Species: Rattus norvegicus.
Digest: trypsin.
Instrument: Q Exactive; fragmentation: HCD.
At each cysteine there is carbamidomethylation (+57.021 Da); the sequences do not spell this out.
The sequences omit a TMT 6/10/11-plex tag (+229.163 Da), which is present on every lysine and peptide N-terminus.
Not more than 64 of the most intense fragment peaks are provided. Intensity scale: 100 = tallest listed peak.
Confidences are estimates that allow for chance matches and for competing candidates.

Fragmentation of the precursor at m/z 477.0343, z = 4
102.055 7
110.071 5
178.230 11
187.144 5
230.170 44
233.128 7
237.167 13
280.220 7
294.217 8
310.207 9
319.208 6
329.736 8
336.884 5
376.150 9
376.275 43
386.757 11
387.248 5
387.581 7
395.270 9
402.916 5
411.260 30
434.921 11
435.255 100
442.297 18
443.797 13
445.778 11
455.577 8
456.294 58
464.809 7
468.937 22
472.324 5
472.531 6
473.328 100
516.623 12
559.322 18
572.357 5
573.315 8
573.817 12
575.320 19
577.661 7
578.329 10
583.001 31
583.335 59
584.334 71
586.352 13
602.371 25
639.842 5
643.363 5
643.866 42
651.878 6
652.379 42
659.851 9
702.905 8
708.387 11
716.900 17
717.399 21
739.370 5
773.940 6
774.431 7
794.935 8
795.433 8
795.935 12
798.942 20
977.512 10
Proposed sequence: KANRPYDEPK
Confidence in the match: 99%
Elemental formula: C77[13C]12H144N19[15N]3O23; Explained intensity: 48%; Backbone bonds with an ion: 8 of 9; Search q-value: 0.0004; Protein match: Calretinin (Calb2, P47728); Organism: Rattus norvegicus; Order not fixed by the main ion series: P5-Y6
Explained peaks: y1 376.275, y2 473.328, y2++ 237.167, y3 602.371, y4 717.399, y6 977.512, y9++ 659.851, b1++ 294.217, b2++ 329.736, b3++ 386.757, b4++ 464.809, b4+++ 310.207, b7++ 652.379, b7+++ 435.255, b8++ 716.900, b6-NH3++ 586.352, b7-NH3++ 643.866, b8-NH3++ 708.387, p-H2O++++ 472.531, int. PYD 376.150, immonium E 102.055, intact tag 230.170